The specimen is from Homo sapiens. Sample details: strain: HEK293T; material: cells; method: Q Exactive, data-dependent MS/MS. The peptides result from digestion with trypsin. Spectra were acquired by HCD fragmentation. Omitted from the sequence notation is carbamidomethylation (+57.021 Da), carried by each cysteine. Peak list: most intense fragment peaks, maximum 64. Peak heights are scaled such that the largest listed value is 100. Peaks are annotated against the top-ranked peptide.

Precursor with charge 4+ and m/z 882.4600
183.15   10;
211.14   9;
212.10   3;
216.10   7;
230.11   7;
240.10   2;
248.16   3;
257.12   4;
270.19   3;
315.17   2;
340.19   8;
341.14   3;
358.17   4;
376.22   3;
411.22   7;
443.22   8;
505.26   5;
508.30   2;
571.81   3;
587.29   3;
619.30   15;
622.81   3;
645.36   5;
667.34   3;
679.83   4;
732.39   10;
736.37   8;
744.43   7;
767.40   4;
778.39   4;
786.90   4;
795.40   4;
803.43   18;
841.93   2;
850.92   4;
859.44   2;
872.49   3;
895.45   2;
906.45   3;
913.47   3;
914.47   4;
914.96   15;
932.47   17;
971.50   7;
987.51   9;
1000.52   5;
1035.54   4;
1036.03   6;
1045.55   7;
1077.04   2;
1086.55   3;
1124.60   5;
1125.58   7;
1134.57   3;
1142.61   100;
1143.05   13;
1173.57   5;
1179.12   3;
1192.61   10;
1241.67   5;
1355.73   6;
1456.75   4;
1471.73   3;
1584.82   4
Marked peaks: int(PL-CO) 183.15, int(PL) 211.14, int(TQ-H2O) 212.10, int(TN) 216.10, int(TQ) 230.11, y2 248.16, int(QQ) 257.12, b2 270.19, int(TNV) 315.17, int(PLE) 340.19, int(TQQ) 358.17, y3 376.22, int(PLEA) 411.22, y4 505.26, b4 508.30, y10^2 571.81, b10^2 587.29, y5 619.30, b11^2 622.81, b5 645.36, b13^2 679.83, y6 732.39, b14^2 736.37, b6 744.43, b15-NH3^2 778.39, b15^2 786.90, b23^3 795.40, y7 803.43, b16-H2O^2 841.93, b16^2 850.92, b7 872.49, b17-NH3^2 906.45, y17^2 913.47, y8-H2O 914.47, b17^2 914.96, y8 932.47, b18^2 971.50, b8 987.51, b20^2 1035.54, y9 1045.55, b21-H2O^2 1077.04, y10-H2O 1124.60, y10-NH3 1125.58, b22-NH3^2 1134.57, y10 1142.61, b10 1173.57, b23^2 1192.61, y11 1241.67, y12 1355.73, y13 1456.75, b14 1471.73, y15 1584.82
Candidates, best first:
1. LRHTHVQDGEAGGITQQIGATNVPLEAINEQTK with an M+1 precursor (very likely)
Elemental formula: C149H245N47O52 | Cleavages seen: 26 of 32 | Protein's organism: Homo sapiens | Stretches of unproven order: L1-R2, H3-T4, G9-E10, G19-A20, T32-K33